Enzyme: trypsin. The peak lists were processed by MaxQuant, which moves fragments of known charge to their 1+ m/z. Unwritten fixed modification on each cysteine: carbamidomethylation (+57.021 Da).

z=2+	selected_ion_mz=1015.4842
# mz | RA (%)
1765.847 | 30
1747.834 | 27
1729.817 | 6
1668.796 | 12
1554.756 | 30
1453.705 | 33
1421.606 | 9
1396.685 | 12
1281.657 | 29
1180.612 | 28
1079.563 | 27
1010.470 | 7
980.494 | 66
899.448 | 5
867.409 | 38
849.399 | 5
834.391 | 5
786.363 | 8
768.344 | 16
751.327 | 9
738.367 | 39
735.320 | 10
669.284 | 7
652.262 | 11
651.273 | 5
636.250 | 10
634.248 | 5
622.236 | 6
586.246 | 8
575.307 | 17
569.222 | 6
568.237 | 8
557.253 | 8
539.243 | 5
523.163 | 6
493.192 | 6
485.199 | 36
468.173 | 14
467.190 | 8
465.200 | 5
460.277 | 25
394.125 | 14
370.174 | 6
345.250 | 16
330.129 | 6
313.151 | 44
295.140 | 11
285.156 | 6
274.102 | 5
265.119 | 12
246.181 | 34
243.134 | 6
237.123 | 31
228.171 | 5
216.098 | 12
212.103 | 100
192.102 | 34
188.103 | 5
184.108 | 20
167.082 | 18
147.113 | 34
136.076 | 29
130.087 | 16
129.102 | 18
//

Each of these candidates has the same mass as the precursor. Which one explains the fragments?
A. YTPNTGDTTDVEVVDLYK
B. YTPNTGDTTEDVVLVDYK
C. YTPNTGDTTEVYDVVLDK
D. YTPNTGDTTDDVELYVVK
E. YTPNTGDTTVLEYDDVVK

YTPNTGDTTVLEYDDVVK, labeled E.

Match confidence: almost certain, 99%
Peaks accounted for:
- y1, 147.11
- y2, 246.18
- y3, 345.25
- y4, 460.28
- y5, 575.31
- y6, 738.37
- y7, 867.41
- y8, 980.49
- y9, 1079.56
- y10, 1180.61
- y11, 1281.66
- y12, 1396.69
- y13, 1453.71
- y14, 1554.76
- y15, 1668.80
- y16, 1765.85
- b2, 265.12
- y1-18, 129.10
- y1-17, 130.09
- y2-18, 228.17
- y7-18, 849.40
- y16-18, 1747.83
- a2, 237.12
- PN-28 internal, 184.11
- NT-28 internal, 188.10
- PN internal, 212.10
- NT internal, 216.10
- LE internal, 243.13
- TGD internal, 274.10
- TPN-18 internal, 295.14
- TPN internal, 313.15
- DDV internal, 330.13
- PNTG internal, 370.17
- YDD internal, 394.13
- PNTGD internal, 485.20
- YDDV internal, 493.19
- EYDD internal, 523.16
- PNTGDT internal, 586.25
- Imm-Y, 136.08